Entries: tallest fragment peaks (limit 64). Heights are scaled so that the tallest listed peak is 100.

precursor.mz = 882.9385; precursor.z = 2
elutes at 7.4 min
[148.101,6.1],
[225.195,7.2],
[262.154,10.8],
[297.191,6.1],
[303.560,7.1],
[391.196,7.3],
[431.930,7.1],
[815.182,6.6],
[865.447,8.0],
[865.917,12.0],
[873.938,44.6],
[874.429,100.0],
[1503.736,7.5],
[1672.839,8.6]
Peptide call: QNRYKEAQGGIEESR - tentative, 60%
Neutral mass: 1763.862 Da
Fragment ions:
parent-NH3^2	874.429
parent-H2O^2	873.938
y2	262.154
b13	1503.736
y3	391.196

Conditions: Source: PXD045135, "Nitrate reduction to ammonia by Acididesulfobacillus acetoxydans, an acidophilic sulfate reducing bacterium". The sample was taken from Acididesulfobacillus acetoxydans. Sample conditions: strain: DSM 29876; material: cells; medium: anoxic basal medium with glycerol and yeast extract; time: mid-exponential phase; treatment: sulfate as electron acceptor (20 mM sulfate). Protease for the digest: trypsin. MS2 spectra: HCD, acquired on Orbitrap Exploris 480.